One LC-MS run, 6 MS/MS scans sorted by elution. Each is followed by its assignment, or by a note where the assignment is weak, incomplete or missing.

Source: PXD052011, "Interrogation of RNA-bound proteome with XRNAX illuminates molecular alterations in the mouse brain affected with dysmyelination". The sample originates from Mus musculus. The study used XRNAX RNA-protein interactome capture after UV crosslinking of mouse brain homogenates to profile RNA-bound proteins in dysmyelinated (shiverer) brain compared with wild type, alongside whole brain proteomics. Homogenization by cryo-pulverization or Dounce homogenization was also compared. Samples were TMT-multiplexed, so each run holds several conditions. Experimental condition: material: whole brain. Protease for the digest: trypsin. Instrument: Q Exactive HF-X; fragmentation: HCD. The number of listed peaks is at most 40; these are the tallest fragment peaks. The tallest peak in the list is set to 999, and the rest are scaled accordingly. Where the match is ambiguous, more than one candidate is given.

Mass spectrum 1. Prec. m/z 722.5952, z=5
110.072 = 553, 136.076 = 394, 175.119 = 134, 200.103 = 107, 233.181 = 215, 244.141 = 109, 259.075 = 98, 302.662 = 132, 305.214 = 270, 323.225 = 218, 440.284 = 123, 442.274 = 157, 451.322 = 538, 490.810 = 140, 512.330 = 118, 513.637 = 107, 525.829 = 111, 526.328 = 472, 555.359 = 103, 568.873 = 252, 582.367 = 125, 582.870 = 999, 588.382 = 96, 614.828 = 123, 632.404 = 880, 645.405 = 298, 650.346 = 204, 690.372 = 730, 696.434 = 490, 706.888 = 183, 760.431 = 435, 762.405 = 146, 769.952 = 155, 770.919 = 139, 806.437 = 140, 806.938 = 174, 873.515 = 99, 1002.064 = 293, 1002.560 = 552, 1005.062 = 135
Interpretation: (+304.21)-K(+304.21)ENALVQM(+15.99)ADGSQAQLAMSHLN(+0.98)GHK(+304.21) with an M+1 precursor
Est. probability: 0.90
Protein: Polypyrimidine tract-binding protein 1 (Ptbp1, P17225)
Fragment annotation: 110.07 = Imm-H, 200.10 = internal QA, 305.21 = whole tag, 451.32 = y1, 490.81 = b3(2+), 526.33 = b4(2+), 582.87 = b5(2+), 588.38 = y2, 614.83 = y8(2+), 632.40 = b6(2+), 645.41 = y3, 650.35 = y9(2+), 696.43 = b7(2+), 706.89 = y10(2+), 760.43 = y4, 762.41 = y11-17(2+), 769.95 = b8(2+), 770.92 = y11(2+), 806.44 = y12(2+), 806.94 = y12(2+) iso1, 873.52 = y5

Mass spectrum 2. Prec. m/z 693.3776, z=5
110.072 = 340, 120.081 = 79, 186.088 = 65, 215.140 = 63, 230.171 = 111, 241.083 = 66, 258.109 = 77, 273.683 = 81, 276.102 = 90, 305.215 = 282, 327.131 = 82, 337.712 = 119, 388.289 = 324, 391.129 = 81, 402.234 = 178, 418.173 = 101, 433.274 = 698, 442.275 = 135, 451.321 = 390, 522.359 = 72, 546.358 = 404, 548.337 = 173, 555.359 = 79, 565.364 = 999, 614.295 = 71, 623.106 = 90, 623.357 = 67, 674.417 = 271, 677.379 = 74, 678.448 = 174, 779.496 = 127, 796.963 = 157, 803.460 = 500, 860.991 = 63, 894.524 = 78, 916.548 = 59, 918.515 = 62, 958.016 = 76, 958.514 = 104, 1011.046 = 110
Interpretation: (+304.21)-QLQELEDK(+304.21)QNADISAM(+15.99)QDTINK(+304.21) with an M+2 precursor
Est. probability: 0.95
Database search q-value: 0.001
Protein: Neurofilament light polypeptide (Nefl, P08551)
Fragment annotation: 186.09 = internal NA, 215.14 = internal TI, 258.11 = internal QE, 276.10 = internal M(+15.99)Q, 305.22 = whole tag, 391.13 = internal M(+15.99)QD, 433.27 = b1, 451.32 = y1, 546.36 = b2, 548.34 = y2-17, 565.36 = y2, 674.42 = b3, 677.38 = internal EDK(+304.21), 678.45 = y3, 779.50 = y4, 796.96 = b8(2+), 803.46 = b4, 860.99 = b9(2+), 894.52 = y5, 916.55 = b5, 1011.05 = b12(2+)

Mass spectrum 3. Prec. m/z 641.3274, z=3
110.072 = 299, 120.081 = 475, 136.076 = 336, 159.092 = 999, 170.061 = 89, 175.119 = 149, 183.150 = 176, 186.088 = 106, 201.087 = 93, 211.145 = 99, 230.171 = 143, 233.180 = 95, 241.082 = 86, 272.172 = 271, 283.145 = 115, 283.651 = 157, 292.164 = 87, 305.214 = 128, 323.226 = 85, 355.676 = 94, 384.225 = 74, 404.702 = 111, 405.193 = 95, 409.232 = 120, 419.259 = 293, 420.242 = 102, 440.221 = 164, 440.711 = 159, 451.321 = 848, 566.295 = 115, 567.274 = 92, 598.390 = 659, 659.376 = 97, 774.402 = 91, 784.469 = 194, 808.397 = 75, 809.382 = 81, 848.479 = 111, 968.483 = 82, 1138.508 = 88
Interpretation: (+304.21)-NM(+15.99)QN(+0.98)AEEWFK(+304.21)
Est. probability: 0.65
Lower-ranked matches: (+304.21)-NM(+15.99)Q(+0.98)NAEEWFK(+304.21) 0.20
Same sequence; the site is what is uncertain.
Protein: Neurofilament light polypeptide (Nefl, P08551)
Fragment annotation (best match): 120.08 = Imm-F, 159.09 = Imm-W, 201.09 = internal AE, 305.21 = whole tag, 384.23 = y3-17(2+), 419.26 = b1, 451.32 = y1, 566.30 = b2, 598.39 = y2, 784.47 = y3, 809.38 = b4, 1138.51 = b7

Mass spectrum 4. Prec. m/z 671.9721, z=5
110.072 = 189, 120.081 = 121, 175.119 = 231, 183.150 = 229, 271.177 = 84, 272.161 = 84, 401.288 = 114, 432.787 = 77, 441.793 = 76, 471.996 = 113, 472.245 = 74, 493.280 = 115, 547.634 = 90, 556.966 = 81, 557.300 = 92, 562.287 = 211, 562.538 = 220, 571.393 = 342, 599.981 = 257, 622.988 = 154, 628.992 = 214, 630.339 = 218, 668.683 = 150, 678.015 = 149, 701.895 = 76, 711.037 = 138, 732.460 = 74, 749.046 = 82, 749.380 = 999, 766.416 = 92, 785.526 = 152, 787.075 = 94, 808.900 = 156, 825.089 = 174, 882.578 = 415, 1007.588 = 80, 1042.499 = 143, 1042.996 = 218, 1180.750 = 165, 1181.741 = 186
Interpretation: (+304.21)-GMHPNK(+304.21)EEHESFVDINPLTGIILR with an M+1 precursor
Est. probability: 0.95
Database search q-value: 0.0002
Protein: Lysosome membrane protein 2 (Scarb2, O35114)
Fragment annotation: 110.07 = Imm-H, 120.08 = Imm-F, 175.12 = y1, 271.18 = y2-17, 272.16 = internal LTG, 401.29 = y3, 432.79 = y8-18(2+), 441.79 = y8(2+), 493.28 = b2, 556.97 = b9(3+), 557.30 = b9(3+) iso1, 571.39 = y5, 599.98 = b10(3+), 628.99 = b11(3+), 630.34 = b3, 678.02 = b12(3+), 701.90 = b7(2+), 711.04 = b13(3+), 749.38 = b14(3+), 766.42 = b8(2+), 785.53 = y7, 787.08 = b15(3+), 825.09 = b16(3+), 882.58 = y8

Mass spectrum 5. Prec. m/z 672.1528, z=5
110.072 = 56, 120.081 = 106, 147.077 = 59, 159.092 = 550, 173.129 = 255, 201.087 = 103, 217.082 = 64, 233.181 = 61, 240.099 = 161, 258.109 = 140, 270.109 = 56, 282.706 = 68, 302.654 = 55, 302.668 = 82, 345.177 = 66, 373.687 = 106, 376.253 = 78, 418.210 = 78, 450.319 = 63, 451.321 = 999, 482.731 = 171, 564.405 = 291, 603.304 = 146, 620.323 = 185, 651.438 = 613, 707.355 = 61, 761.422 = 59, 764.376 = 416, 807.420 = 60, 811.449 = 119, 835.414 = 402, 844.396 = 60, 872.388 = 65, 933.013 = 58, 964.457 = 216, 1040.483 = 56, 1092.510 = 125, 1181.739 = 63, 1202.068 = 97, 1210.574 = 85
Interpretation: (+304.21)-AEDSGAEQLASEIEPSREESWVSIK(+304.21) with an M+1 precursor
Est. probability: 0.99
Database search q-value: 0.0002
Protein: A-kinase anchor protein 12 (Akap12, Q9WTQ5)
Fragment annotation: 159.09 = Imm-W, 201.09 = internal AE, 217.08 = internal SE, 240.10 = internal EQ-18, 258.11 = internal EQ, 282.71 = y2(2+), 376.25 = b1, 451.32 = y1, 564.41 = y2, 620.32 = b3, 651.44 = y3, 707.36 = b4, 764.38 = b5, 807.42 = a6, 811.45 = y11(2+), 835.41 = b6, 964.46 = b7, 1092.51 = b8, 1202.07 = b20-17(2+), 1210.57 = b20(2+)

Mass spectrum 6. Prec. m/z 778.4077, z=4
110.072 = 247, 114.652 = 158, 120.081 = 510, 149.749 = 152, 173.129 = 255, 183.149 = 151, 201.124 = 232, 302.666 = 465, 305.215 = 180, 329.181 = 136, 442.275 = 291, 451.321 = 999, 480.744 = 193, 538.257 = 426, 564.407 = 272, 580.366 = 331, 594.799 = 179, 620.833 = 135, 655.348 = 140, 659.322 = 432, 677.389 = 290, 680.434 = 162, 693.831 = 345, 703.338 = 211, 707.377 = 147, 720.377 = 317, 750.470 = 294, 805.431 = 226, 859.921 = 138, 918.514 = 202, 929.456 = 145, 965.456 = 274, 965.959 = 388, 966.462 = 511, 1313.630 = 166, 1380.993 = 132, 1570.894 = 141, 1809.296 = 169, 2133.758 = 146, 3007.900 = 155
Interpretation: (+304.21)-HELEM(+15.99)DLESLEAANQSLQADLK(+304.21) with an M+2 precursor
Est. probability: 0.40
Lower-ranked matches: (+304.21)-HELEM(+15.99)DLESLEAAN(+0.98)QSLQADLK(+304.21) with an M+1 precursor 0.30; (+304.21)-HELEM(+15.99)DLESLEAANQ(+0.98)SLQADLK(+304.21) with an M+1 precursor 0.05; (+304.21)-HELEM(+15.99)DLESLEAANQSLQ(+0.98)ADLK(+304.21) with an M+1 precursor 0.05
Either deamidation, or the instrument picked a heavier isotope.
Protein: Unconventional myosin-XVIIIa (Myo18a, Q9JMH9)
Fragment annotation (best match): 110.07 = Imm-H, 305.22 = whole tag, 329.18 = internal QSL, 442.28 = b1, 451.32 = y1, 480.74 = b5(2+), 538.26 = b6(2+), 564.41 = y2, 594.80 = b7(2+), 659.32 = b8(2+), 693.83 = b9-18(2+), 750.47 = y4